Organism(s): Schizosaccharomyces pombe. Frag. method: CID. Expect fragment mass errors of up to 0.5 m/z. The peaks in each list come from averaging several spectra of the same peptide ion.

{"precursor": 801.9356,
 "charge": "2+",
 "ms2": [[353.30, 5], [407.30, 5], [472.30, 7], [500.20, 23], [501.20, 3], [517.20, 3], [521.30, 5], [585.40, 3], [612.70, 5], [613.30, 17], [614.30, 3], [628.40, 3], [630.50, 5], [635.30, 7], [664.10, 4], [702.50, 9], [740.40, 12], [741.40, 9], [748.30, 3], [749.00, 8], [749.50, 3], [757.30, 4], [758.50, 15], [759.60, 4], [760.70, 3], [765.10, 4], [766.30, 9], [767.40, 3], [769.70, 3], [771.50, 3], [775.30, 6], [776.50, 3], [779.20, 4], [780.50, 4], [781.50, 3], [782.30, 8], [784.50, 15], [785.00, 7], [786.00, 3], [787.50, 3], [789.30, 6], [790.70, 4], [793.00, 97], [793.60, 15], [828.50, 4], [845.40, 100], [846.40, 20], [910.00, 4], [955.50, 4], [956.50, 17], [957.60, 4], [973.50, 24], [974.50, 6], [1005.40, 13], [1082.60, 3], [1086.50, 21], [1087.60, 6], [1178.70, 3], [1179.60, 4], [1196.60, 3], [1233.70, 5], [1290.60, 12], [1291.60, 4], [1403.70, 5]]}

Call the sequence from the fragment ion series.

Neutral mass 1601.857 Da (precursor m/z 801.9356, 2+).

y ions read from the C-terminal end; the starting point is water plus a proton (19.018):
y(n) 407.30: +388.28 = a stretch of undetermined residues
y(n) 521.30: +114.00 = N
y(n) 635.30: +114.00 = N
y(n) 748.30: +113.00 = L/I
y(n) 845.40: +97.10 = P
y(n) 973.50: +128.10 = K/Q
y(n) 1086.50: +113.00 = L/I
y(n) 1233.70: +147.20 = F
y(n) 1290.60: +56.90 = G
y(n) 1403.70: +113.10 = L/I
Remainder from the last y ion to MH+: 199.16 = maybe A + K/Q; order not shown

b ions: N-terminus first, starting mass one proton (1.007):
b(n) 517.20: +516.19 = a stretch of undetermined residues
b(n) 758.50: +241.30 = maybe K/Q + L/I; order not shown
b(n) 1082.60: +324.10 = a stretch of undetermined residues
b(n) 1196.60: +114.00 = N
MH+ minus water minus the last b ion: 388.25 = a stretch of undetermined residues

The steps fix <199.16>LGFL(K/Q)PLNN<388.28>, where a mass stands for residues that they leave open. L is written for L/I.

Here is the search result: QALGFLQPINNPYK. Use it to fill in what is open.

199.16 Da is QA, whose residues add up to 199.096.
388.28 Da is PYK, whose residues add up to 388.211.
Peptide mass: 1601.857 Da (calculated).

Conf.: 99%
Peaks accounted for:
353.30: b4-NH3
407.30: y3
500.20: b5-NH3
501.20: b5-NH3 iso1
517.20: b5
521.30: y4
613.30: b6-NH3
614.30: b6-NH3 iso1
635.30: y5
702.50: y12^2+
740.40: b7-H2O
748.30: y6
758.50: b7
759.60: b7 iso1
793.00: precursor-H2O^2+
845.40: y7
846.40: y7 iso1
955.50: y8-H2O
956.50: y8-NH3
957.60: y8-NH3 iso1
973.50: y8
974.50: y8 iso1
1082.60: b10
1086.50: y9
1087.60: y9 iso1
1178.70: b11-H2O
1179.60: b11-NH3
1196.60: b11
1233.70: y10
1290.60: y11
1291.60: y11 iso1
1403.70: y12